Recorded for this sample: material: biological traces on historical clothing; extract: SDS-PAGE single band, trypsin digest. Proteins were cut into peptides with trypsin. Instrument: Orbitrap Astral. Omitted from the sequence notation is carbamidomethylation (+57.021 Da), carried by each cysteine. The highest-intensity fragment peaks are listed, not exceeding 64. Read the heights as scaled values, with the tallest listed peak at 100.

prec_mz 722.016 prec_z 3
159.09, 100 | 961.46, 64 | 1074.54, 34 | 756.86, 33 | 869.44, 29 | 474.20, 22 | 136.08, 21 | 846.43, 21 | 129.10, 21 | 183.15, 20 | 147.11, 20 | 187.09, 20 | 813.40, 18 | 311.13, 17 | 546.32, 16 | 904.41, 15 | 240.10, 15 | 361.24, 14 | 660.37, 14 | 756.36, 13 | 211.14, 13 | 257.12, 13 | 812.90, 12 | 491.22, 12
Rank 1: QQAYINGEWLDADNGQTIK (0.99)
Elemental formula: C94H142N26O33 | Theoretical neutral mass: 2163.0233 Da | Bond coverage: 10 of 18 | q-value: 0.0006
What each peak is:
* 147.11 = y1
* 361.24 = y3
* 546.32 = y5
* 660.37 = y6
* 846.43 = y8
* 961.46 = y9
* 1074.54 = y10
* 257.12 = b2
* 491.22 = b4
* 904.41 = b8
* 129.10 = y1-H2O
* 240.10 = b2-NH3
* 311.13 = b3-NH3
* 474.20 = b4-NH3
* 136.08 = imm. Y
* 159.09 = imm. W